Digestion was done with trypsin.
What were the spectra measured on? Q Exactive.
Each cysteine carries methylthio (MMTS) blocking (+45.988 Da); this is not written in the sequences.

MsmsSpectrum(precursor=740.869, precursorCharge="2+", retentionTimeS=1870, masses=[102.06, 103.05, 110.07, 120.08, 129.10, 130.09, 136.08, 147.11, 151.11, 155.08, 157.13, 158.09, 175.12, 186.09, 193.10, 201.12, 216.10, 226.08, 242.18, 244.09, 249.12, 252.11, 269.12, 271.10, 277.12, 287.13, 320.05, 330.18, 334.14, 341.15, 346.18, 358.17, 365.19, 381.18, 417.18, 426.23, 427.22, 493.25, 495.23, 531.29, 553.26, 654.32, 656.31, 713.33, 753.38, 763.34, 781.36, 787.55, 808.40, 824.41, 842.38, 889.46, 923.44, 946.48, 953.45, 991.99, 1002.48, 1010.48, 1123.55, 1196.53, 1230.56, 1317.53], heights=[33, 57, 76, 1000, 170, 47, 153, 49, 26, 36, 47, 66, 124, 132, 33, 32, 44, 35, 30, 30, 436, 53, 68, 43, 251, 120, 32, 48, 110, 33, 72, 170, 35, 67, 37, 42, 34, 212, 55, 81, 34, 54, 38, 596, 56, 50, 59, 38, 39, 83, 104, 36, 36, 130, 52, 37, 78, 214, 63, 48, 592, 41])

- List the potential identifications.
  ATNALGEAVTTASM(ox)K, firm, 99%

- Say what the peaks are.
  102.06 = E immonium, 129.10 = y1-H2O+, 130.09 = y1-NH3+, 147.11 = y1+, 155.08 = b2-H2O+, 269.12 = b3-H2O+, 277.12 = y2-NH3+, 287.13 = b3+, 330.18 = a4+, 341.15 = b4-NH3+, 358.17 = b4+, 381.18 = y3+, 553.26 = y5+, 654.32 = y6+, 753.38 = y7+, 824.41 = y8+, 889.46 = y9-CH4SO+, 946.48 = y10-CH4SO+, 953.45 = y9+, 1010.48 = y10+, 1123.55 = y11+

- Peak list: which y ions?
  y1, y3, y5, y6, y7, y8, y9, y10 and y11.

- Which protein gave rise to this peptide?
  LOW QUALITY PROTEIN: titin (LOC103524768, A0A3Q0IN52), residues 2451 to 2465.

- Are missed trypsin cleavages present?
  None were missed.

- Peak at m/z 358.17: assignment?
  m/z: 358.17 | Ion: b4+ | Description: the first 4 residues (ATNA), charge 1+